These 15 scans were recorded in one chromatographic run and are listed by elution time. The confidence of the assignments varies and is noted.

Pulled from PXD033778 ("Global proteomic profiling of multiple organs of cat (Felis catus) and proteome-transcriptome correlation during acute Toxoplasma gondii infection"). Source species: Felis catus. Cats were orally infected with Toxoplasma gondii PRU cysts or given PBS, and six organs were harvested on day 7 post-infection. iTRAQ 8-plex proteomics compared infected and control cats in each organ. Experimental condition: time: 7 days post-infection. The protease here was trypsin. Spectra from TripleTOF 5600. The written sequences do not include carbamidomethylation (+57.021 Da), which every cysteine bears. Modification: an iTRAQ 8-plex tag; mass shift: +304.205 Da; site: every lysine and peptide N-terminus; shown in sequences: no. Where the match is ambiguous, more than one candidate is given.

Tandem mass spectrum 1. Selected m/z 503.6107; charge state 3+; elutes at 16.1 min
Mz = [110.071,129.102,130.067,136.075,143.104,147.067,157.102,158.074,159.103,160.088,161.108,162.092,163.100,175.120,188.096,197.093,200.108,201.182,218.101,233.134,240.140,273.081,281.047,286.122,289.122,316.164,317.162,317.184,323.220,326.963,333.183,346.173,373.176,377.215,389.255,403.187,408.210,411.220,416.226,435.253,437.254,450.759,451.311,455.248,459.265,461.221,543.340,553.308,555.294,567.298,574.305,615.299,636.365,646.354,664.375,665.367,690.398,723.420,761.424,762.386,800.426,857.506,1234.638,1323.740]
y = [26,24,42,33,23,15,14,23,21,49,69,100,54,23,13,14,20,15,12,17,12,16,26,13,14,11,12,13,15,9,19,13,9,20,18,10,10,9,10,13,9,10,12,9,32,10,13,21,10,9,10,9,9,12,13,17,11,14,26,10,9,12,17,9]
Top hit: none found

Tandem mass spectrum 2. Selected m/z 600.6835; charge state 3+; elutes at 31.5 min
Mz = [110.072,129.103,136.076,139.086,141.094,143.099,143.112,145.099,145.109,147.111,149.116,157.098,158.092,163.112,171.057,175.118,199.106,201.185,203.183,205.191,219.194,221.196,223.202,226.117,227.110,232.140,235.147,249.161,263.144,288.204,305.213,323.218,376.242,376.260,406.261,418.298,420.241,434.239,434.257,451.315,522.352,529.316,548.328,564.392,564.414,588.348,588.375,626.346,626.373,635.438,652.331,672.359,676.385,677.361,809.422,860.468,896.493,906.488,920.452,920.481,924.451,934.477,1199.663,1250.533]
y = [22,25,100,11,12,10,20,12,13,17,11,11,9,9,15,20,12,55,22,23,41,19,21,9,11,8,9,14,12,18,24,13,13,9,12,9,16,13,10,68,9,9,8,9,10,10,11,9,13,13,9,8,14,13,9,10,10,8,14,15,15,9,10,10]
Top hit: EIIDMASTALK
Assignment confidence: 35%
Other candidates: EITFPDQTIK 20%
Annotation, assuming the first: 451.32 y1+ +K; 564.39 y2+ +L; 635.44 y3+ +A; 434.26 b1+ +E; 906.49 b5+; 406.26 a1+; 305.21 whole tag

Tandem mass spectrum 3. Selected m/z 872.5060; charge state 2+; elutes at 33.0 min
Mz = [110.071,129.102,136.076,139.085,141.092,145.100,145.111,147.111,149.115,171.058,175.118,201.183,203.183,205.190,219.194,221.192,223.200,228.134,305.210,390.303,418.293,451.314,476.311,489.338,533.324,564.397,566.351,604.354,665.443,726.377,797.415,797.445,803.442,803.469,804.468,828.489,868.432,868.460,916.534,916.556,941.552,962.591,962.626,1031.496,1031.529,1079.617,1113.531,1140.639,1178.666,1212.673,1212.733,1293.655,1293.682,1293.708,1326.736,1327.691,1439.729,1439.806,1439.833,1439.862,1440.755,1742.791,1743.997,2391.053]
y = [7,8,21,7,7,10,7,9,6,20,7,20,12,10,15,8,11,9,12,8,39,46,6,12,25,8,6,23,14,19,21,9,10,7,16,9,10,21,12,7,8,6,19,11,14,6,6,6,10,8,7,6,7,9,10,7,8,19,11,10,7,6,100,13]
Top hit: IDAFVQSLDK
Assignment confidence: 50%
Other candidates: none
Annotation: 451.31 y1+ +K; 566.35 y2+ +D; 1140.64 y7+; 1326.74 y9+ +DA; 418.29 b1+ +I; 533.32 b2+ +D; 604.35 b3+ +A; 1178.67 b8+; 1293.71 b9+ +D; 390.30 a1+; 1744.00 parent+; 305.21 whole tag

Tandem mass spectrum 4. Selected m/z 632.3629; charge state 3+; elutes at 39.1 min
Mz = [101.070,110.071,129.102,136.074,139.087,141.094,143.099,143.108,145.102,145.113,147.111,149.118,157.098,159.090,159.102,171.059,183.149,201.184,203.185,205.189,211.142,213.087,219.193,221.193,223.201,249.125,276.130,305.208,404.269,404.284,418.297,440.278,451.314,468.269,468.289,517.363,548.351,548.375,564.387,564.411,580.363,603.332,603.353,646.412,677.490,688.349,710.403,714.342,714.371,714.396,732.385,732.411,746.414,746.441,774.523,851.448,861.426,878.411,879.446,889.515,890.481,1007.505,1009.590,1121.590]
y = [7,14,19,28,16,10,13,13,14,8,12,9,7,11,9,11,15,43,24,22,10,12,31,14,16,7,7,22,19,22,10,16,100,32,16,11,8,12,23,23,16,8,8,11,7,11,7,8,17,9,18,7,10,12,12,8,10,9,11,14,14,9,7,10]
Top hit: YYTFQNPLIK
Assignment confidence: 90%
Other candidates: none
Calculated monoisotopic mass: 1894.0814 Da
Annotation: 451.31 y1+ +K; 564.41 y2+ +I; 677.49 y3+ +L; 774.52 y4+ +P; 714.40 y9++; 468.27 b1+ +Y; 732.39 b3+ +YT; 879.45 b4+ +F; 1007.51 b5+ +Q; 714.37 b3-H2O+; 861.43 b4-H2O+; 440.28 a1+; 603.35 a2+; 851.45 a4+; 101.07 Q immonium; 136.07 Y immonium; 305.21 whole tag

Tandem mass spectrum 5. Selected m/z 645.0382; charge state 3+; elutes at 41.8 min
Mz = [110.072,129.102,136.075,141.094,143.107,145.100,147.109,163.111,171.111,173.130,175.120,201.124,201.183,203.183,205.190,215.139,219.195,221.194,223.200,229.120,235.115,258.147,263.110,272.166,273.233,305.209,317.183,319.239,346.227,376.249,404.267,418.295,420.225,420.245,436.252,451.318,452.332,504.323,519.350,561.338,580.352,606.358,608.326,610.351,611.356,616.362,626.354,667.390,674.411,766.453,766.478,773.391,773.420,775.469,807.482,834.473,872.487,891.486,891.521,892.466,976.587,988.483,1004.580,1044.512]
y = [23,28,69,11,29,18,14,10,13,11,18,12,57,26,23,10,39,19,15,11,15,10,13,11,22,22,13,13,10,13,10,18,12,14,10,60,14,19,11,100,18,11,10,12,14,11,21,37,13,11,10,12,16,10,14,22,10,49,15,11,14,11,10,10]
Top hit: no reliable match

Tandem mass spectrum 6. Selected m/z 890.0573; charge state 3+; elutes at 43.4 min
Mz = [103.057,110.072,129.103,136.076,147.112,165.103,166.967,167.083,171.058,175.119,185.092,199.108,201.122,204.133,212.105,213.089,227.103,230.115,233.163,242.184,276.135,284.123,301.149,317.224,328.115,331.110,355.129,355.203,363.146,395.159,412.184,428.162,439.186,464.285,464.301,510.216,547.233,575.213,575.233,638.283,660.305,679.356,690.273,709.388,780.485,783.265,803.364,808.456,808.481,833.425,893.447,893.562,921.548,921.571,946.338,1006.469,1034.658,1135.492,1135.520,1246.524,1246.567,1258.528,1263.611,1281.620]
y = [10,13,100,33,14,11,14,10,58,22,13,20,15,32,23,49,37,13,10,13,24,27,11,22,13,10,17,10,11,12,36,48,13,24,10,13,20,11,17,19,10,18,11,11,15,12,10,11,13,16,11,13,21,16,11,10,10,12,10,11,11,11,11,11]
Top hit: unassigned

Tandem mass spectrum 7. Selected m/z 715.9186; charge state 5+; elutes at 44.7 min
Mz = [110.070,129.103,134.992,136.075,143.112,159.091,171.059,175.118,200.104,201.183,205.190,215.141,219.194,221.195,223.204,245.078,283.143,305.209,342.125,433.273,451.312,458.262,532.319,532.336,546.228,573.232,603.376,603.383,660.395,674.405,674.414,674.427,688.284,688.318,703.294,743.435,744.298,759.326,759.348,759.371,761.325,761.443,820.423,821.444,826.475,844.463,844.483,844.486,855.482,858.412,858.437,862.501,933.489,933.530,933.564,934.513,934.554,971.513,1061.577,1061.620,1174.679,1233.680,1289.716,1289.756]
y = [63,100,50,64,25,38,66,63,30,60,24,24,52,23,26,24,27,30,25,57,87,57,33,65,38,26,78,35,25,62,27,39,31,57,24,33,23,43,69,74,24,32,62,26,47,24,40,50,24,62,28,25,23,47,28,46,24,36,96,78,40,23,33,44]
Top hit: no peptide assigned

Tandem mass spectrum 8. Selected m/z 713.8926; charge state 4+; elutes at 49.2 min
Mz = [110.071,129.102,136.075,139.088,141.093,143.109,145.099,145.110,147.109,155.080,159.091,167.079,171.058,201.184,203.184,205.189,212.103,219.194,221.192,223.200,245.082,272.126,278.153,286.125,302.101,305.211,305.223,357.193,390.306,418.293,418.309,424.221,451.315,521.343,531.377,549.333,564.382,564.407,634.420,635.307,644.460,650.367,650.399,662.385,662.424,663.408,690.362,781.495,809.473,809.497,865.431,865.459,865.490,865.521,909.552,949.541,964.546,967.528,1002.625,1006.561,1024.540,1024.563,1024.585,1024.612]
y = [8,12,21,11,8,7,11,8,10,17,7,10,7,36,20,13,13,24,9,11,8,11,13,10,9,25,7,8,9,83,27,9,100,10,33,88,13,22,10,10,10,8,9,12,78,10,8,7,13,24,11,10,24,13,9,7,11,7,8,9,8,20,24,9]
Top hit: IMLFTGGPPTQGPGMVVGDELK
Assignment confidence: 90%
Other candidates: none
Calculated monoisotopic mass: 2851.5437 Da
Annotation: 451.32 y1+ +K; 564.41 y2+ +L; 865.49 y5+ +GDE; 964.55 y6+ +V; 418.29 b1+ +I; 549.33 b2+ +M; 662.42 b3+ +L; 809.50 b4+ +F; 1024.59 b7+ +TGG; 949.54 b6-H2O+; 1006.56 b7-H2O+; 390.31 a1+; 521.34 a2+; 634.42 a3+; 781.50 a4+; 155.08 int. GP; 212.10 int. GGP; 424.22 int. PPTQ; 305.21 whole tag

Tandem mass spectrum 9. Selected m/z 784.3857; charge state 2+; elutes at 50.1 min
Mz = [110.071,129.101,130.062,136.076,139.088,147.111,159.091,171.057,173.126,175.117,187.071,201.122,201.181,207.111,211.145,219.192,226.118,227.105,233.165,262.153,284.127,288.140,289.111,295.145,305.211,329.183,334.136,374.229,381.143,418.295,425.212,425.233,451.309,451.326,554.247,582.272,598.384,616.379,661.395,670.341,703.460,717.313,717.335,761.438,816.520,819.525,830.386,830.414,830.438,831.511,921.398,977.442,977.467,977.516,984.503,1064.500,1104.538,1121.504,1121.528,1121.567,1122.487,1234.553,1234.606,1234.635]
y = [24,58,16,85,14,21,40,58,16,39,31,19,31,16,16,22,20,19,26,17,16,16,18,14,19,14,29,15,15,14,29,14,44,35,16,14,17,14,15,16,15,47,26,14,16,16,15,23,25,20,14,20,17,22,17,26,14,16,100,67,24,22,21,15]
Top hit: unassigned

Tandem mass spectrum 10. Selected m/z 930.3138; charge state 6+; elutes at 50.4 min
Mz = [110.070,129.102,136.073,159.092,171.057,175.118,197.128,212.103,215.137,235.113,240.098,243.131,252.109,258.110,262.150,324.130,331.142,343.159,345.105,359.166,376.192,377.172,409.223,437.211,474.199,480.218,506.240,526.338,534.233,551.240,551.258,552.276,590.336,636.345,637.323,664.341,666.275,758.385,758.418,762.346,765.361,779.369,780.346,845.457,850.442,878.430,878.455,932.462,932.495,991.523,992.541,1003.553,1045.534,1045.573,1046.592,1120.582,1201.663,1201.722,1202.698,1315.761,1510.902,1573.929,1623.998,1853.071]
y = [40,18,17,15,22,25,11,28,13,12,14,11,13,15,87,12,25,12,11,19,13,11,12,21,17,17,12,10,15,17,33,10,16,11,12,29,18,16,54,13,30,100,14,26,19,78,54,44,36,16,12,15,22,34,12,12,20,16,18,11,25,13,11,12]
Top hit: no confident match

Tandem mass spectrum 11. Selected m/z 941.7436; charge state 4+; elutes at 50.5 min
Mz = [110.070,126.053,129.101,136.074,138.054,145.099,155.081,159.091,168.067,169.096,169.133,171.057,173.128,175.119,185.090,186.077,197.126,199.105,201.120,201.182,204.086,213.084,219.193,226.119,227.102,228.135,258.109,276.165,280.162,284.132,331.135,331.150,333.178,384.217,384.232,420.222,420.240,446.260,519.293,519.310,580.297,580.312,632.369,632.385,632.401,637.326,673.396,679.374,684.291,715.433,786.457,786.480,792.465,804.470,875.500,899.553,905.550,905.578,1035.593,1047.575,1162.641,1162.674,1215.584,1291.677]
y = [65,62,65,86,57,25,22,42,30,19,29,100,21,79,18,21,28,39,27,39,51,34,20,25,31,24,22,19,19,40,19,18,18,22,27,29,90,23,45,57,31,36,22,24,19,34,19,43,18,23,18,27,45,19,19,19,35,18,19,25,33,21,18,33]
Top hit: unknown

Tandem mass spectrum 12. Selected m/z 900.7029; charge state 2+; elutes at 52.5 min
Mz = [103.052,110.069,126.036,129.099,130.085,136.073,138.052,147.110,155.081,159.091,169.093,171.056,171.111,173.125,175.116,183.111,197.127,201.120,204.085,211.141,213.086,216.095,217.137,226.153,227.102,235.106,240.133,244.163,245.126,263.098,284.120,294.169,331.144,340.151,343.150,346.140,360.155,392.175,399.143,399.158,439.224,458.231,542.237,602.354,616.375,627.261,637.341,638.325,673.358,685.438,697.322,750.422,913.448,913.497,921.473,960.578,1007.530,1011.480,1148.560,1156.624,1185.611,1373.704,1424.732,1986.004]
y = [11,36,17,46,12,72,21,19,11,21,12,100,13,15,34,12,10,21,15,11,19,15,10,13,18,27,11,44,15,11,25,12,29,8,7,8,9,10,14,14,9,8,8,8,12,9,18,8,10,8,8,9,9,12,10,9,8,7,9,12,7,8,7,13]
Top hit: none found

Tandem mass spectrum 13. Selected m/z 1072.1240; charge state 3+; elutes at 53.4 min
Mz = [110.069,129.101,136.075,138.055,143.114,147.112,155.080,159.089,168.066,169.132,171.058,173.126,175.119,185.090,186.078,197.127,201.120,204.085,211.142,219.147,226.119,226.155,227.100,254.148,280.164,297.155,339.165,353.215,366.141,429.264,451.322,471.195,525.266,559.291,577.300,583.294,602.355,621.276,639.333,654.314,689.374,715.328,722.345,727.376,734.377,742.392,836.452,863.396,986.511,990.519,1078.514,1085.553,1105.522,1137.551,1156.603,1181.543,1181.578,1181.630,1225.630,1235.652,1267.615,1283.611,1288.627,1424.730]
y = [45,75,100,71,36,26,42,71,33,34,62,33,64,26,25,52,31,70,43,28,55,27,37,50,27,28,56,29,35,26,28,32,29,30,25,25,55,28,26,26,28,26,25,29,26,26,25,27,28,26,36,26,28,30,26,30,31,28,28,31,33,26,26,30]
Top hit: unassigned

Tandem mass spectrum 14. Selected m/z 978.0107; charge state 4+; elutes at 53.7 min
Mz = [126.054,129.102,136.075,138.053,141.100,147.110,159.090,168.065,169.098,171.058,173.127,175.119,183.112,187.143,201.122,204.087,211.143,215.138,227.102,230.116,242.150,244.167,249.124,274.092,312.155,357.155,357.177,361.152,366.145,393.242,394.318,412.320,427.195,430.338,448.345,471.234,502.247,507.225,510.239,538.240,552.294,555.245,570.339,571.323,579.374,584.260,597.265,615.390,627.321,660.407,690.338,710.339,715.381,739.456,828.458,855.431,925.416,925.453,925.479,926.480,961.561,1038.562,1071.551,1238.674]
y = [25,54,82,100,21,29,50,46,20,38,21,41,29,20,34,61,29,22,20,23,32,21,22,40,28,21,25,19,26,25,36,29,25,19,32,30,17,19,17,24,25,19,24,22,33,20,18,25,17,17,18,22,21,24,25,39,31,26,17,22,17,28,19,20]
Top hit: unknown

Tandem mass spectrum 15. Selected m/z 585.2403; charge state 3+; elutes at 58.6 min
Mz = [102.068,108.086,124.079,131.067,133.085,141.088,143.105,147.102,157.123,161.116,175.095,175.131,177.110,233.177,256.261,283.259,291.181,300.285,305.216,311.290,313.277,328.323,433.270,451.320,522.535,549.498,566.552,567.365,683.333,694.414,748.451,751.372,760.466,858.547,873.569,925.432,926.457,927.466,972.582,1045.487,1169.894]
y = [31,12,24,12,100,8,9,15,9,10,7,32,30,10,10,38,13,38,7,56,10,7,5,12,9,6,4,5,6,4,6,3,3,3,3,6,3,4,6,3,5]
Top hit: unidentified